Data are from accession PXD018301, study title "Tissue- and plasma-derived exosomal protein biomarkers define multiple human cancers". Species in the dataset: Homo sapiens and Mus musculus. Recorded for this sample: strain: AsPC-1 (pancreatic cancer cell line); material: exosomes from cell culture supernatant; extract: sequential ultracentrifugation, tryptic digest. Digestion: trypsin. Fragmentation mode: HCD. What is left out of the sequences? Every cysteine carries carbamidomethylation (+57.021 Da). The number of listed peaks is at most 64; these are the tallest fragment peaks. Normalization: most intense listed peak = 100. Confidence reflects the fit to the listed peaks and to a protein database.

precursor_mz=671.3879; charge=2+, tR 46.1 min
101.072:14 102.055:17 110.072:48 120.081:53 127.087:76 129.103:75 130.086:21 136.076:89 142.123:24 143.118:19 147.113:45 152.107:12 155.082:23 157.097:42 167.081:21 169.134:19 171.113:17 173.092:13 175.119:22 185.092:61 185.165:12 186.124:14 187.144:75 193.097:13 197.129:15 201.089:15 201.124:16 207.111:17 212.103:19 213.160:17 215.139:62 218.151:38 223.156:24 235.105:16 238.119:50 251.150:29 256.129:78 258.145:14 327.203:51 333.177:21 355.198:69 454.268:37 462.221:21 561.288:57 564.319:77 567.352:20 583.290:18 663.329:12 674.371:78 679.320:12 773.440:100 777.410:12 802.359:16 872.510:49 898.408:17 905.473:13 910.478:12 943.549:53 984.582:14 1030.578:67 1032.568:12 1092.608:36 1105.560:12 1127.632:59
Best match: LTPSAVVIVEDAK
P(correct): 99%
Modifications: none; Molecular formula: C60H104N14O20; Monoisotopic mass: 1340.7551 Da; Error: +4.6 ppm; Backbone bonds with an ion: 11 of 12; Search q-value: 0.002; Taxon: Mus musculus
Fragment ions:
773.440	y7
674.371	y6
256.129	PSA internal
564.319	y11++
129.103	y1-H2O
187.144	a2
355.198	PSAV internal
1030.578	y10
215.139	b2
1127.632	y11
561.288	y5
943.549	y9
238.119	PSA-H2O internal
872.510	y8
147.113	y1
218.151	y2
454.268	PSAVV internal
130.086	y1-NH3
462.221	y4
333.177	y3
567.352	PSAVVI internal
102.055	immonium E
201.124	y2-NH3
197.129	b2-H2O
258.145	SAV internal